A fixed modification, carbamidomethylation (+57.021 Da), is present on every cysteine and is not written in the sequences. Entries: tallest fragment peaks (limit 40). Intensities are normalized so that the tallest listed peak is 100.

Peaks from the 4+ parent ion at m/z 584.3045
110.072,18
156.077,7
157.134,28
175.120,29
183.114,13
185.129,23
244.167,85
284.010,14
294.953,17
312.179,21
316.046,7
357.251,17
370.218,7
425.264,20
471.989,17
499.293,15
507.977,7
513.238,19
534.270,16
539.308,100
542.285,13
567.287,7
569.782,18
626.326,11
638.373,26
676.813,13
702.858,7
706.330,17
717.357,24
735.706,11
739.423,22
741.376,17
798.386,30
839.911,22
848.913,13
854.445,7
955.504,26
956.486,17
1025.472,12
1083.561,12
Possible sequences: {"LATEDRSDHLIQTDTVNLHR": "firm, 99%"}
Modifications: none
Elemental formula: C97H160N32O35
Monoisotopic mass: 2333.1724 Da
Precursor error: +7.1 ppm
Share of listed intensity explained: 62%
Protein match: Ras-related protein Rab-9A (RAB9A, P51151)
Precursor neutral mass: 2333.189 Da
Marked peaks: immonium H 110.072 | a2 157.134 | y1 175.120 | b2 185.129 | y2 312.179 | y6^2 370.218 | y3 425.264 | b9^2 513.238 | y4 539.308 | y9^2 542.285 | b10^2 569.782 | b11^2 626.326 | y5 638.373 | y18^3 717.357 | y6 739.423 | b14^2 798.386 | b15-H2O^2 839.911 | b15^2 848.913 | y7 854.445 | y8 955.504 | b9 1025.472 | y9 1083.561

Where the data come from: organism=Homo sapiens. The peptide ions were fragmented by HCD.